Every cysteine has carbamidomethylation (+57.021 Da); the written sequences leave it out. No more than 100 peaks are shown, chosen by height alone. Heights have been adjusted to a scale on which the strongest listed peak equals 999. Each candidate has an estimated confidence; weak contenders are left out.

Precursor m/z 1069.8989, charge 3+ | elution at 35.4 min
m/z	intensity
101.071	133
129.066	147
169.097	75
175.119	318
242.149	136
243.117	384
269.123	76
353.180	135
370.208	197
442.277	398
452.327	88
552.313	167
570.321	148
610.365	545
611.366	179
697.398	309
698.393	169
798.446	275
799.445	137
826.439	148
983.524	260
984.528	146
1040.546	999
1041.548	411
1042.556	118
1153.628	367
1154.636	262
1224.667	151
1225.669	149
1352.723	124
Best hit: VTGAQLQQIQASLLGSMEQALGGQTSPAPAVR, fairly confident
Error: +1.0 ppm
Matched intensity: 90%
Backbone bonds with an ion: 12 of 31
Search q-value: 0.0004
Organism: Equus caballus
Peak assignments:
101.071 imm Q
129.066 int(GA)
169.097 int(PA)
175.119 y1
242.149 int(QL)
353.180 int(SPAP)
370.208 int(QLQ)
442.277 y4
552.313 b6-18
570.321 b6
610.365 y6
611.366 y6 isotope
697.398 y7
798.446 y8
799.445 y8 isotope
826.439 b8
983.524 y10
984.528 y10 isotope
1040.546 y11
1041.548 y11 isotope
1042.556 y11 2nd isotope
1153.628 y12
1154.636 y12 isotope
1224.667 y13
1225.669 y13 isotope
1352.723 y14

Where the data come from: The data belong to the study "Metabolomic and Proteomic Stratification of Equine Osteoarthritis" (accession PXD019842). Sample species: Equus caballus. Synovial fluid treated with hyaluronidase and filtered; native or ProteoMiner-depleted; trypsin (plus Lys-C for depleted) digestion; nanoLC Q Exactive, 60, 90 or 120 min gradients. Conditions of this sample: material: synovial fluid; extract: ProteoMiner depleted. Enzyme used for proteolysis: trypsin. These spectra were measured on Q Exactive.